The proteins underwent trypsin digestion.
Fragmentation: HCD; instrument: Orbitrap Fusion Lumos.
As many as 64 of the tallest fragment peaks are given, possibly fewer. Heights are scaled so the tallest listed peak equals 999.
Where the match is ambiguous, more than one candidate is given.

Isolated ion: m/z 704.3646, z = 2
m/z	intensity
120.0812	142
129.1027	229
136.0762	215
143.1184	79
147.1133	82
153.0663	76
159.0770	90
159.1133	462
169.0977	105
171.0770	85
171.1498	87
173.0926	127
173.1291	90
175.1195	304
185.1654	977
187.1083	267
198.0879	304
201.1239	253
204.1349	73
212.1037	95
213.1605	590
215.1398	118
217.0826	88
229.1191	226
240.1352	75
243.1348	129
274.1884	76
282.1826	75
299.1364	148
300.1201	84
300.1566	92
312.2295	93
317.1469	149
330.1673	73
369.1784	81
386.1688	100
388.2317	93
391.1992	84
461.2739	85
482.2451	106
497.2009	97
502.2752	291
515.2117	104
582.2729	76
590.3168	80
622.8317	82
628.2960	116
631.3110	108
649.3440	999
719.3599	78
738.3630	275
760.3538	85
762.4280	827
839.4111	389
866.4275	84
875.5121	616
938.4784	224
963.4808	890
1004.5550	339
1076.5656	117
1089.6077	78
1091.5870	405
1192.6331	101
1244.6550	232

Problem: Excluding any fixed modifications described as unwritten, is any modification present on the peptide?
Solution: None to report.

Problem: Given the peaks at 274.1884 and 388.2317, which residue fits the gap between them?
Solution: A gap of 114.0433 fits asparagine (N), residue mass 114.0429.

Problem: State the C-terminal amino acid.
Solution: Residue: arginine (R).

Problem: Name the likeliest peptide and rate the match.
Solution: GSATSELIFNNVR, almost certain

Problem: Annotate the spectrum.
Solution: [(120.0812, "imm F"), (175.1195, "y1"), (198.0879, "b3-H2O"), (274.1884, "y2"), (299.1364, "b4-H2O"), (317.1469, "b4"), (330.1673, "int(SEL)"), (386.1688, "b5-H2O"), (388.2317, "y3"), (502.2752, "y4"), (515.2117, "b6-H2O"), (628.2960, "b7-H2O"), (649.3440, "y5"), (762.4280, "y6"), (875.5121, "y7"), (1004.5550, "y8"), (1091.5870, "y9"), (1192.6331, "y10")]

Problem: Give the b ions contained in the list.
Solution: b4.

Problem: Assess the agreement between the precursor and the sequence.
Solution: By calculation the m/z is 704.3650, which means an error of -0.5 ppm.